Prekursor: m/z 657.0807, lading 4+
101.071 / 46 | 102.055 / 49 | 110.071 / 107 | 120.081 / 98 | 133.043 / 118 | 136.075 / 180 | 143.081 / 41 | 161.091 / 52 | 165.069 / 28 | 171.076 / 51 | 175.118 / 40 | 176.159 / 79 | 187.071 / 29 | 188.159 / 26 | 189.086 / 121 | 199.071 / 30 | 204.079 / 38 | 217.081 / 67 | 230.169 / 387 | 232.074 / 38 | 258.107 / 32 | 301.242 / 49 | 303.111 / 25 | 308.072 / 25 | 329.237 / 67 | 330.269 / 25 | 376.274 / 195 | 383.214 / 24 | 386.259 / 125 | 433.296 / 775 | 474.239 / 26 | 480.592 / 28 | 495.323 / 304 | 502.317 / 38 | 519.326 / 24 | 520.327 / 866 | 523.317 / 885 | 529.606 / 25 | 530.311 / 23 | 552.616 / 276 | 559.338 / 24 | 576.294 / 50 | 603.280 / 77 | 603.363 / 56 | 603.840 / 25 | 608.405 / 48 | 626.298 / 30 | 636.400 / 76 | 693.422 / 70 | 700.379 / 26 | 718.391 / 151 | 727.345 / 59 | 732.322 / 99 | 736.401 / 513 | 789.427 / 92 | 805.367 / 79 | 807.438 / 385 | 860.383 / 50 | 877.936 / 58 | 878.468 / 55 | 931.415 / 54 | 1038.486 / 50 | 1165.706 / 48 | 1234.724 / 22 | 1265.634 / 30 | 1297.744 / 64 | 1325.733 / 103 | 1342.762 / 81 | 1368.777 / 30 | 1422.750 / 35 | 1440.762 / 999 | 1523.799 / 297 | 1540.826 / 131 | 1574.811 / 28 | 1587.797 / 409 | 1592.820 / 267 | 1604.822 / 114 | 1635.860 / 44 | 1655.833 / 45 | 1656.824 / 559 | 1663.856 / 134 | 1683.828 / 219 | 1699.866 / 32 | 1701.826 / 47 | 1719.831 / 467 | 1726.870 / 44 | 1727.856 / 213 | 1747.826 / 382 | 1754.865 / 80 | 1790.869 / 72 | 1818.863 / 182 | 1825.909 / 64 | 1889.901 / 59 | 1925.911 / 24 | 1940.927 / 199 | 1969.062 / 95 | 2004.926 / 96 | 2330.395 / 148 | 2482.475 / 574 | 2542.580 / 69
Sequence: [TMT6plex]-VGHIGDK[TMT6plex]C[Carbamidomethyl]DM[Oxidation]C[Carbamidomethyl]AADTSGK[TMT6plex]
Certainty: 99%
Mods: a TMT 6/10/11-plex tag on the N-terminus, a TMT 6/10/11-plex tag on K7, carbamidomethylation on C8, oxidation on M10, carbamidomethylation on C11 and a TMT 6/10/11-plex tag on K18; Monoisotopic mass: 2624.2965 Da; Precursor mass error: -1.1 ppm; Matched intensity: 69%; Observed mass: 2624.294 Da
Fragment assignments: y1 376.27; y2 433.30; y3 520.33; y5 736.40; y6 807.44; y7 878.47; b1 329.24; b2 386.26; b3 523.32; b4 636.40; b5 693.42; b7 1165.71; b8 1325.73; b9 1440.76; b10 1587.80; b11 1747.83; b12 1818.86; b13 1889.90; b14 2004.93; y3-H2O 502.32; y4-H2O 603.36; y5-H2O 718.39; y6-H2O 789.43; y14-CH4SO 1925.91; b9-H2O 1422.75; b10-CH4SO 1523.80; b11-CH4SO 1683.83; b12-CH4SO 1754.87; b13-CH4SO 1825.91; b14-CH4SO 1940.93; a1 301.24; a3 495.32; a4 608.41; a8 1297.74; a11 1719.83; a12 1790.87; internal AA 143.08; internal TS-CO 161.09; internal TS-H2O 171.08; internal AD 187.07; internal TS 189.09; internal DT-H2O 199.07; internal C[Carbamidomethyl]A-CO 204.08; internal DT 217.08; internal C[Carbamidomethyl]A 232.07; internal AAD 258.11; internal C[Carbamidomethyl]AA 303.11; internal M[Oxidation]C[Carbamidomethyl] 308.07; internal GDK[TMT6plex] 530.31; imm H 110.07; imm C(cam) 133.04; whole tag 230.17

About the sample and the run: The sample under study is from Nematostella vectensis. Conditions of this sample: material: decellularized mesoglea (extracellular matrix). enzyme=trypsin. Analysis was carried out on Q Exactive.